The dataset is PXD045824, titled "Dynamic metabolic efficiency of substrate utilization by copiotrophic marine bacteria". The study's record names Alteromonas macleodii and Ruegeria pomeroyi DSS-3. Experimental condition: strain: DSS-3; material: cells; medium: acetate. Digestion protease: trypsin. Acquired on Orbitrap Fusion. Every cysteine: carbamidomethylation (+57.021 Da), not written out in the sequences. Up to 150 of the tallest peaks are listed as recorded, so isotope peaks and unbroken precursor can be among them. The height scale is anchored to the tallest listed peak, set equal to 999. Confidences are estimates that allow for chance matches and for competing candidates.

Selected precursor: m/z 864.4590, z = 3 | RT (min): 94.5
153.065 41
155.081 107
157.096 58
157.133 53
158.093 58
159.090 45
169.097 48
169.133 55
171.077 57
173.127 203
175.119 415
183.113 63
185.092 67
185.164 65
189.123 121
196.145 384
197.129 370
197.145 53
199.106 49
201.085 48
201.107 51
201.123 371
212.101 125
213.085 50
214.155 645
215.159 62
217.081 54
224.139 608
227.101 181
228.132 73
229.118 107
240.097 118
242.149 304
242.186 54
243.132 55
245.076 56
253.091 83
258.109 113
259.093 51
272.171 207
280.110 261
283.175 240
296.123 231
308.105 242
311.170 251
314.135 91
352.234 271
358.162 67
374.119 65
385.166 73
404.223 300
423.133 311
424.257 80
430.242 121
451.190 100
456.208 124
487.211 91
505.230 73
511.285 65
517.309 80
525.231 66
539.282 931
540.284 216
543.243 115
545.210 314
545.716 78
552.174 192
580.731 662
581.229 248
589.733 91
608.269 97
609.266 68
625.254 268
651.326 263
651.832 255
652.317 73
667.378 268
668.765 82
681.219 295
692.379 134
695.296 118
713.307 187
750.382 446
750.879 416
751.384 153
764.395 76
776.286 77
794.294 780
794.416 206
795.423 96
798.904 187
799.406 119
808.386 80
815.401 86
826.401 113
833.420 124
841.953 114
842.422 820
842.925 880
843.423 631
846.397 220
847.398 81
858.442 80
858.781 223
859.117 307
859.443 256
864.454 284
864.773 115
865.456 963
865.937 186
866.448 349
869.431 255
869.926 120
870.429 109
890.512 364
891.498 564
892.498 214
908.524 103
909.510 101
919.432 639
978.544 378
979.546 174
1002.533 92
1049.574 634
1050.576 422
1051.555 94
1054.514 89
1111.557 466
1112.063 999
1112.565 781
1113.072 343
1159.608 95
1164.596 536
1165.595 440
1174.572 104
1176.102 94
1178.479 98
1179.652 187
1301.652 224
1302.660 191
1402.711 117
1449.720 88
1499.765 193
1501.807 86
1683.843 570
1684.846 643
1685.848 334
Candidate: QLKPGGVLDPSPTHDAIANYIGATR (confidence 0.99)
Modified residues: none
Chemical formula: C114H183N33O36
Precursor error: +1.9 ppm
Bond coverage: 13 of 24
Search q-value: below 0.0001
Source protein: Transcriptional regulator, Crp/Fnr family (SPOA0206, Q5LL23)
Location: 174-198
Order not fixed by the main ion series: Q1-L2, P4-D9, P10-S11, I17-A18, N19-Y20, G22-T24
Peak assignments: 175.119 = y1 | 404.223 = y4 | 517.309 = y5 | 794.416 = y7 | 978.544 = y9 | 1049.574 = y10 | 1164.596 = y11 | 1301.652 = y12 | 651.326 = y12++ | 1402.711 = y13 | 1499.765 = y14 | 750.382 = y14++ | 1683.843 = y16 | 842.422 = y16++ | 1111.557 = y22++ | 242.149 = b2 | 908.524 = b9 | 158.093 = y1-NH3 | 833.420 = y16-H2O++ | 1054.514 = y21-NH3++ | 224.139 = b2-H2O | 352.234 = b3-H2O | 890.512 = b9-H2O | 891.498 = b9-NH3 | 798.904 = b16-NH3++ | 214.155 = a2 | 858.442 = precursor-H2O+++ | 858.781 = precursor-NH3+++ | 864.454 = precursor+++ | 212.101 = int. PGG | 283.175 = int. KPG | 311.170 = int. PGGV | 424.257 = int. PGGVL | 451.190 = int. PTHD | 539.282 = int. PGGVLD | 215.159 = a2 iso1 | 540.284 = int. PGGVLD iso1 | 651.832 = y12++ iso1 | 750.879 = y14++ iso1 | 751.384 = y14++ iso2 | 795.423 = y7 iso1 | 799.406 = b16-NH3++ iso1 | 842.925 = y16++ iso1 | 843.423 = y16++ iso2 | 859.117 = precursor-NH3+++ iso1 | 892.498 = b9-NH3 iso1 | 979.546 = y9 iso1 | 1050.576 = y10 iso1 | 1112.063 = y22++ iso1 | 1112.565 = y22++ iso2 | 1113.072 = y22++ iso3 | 1165.595 = y11 iso1 | 1302.660 = y12 iso1 | 1684.846 = y16 iso1 | 1685.848 = y16 iso2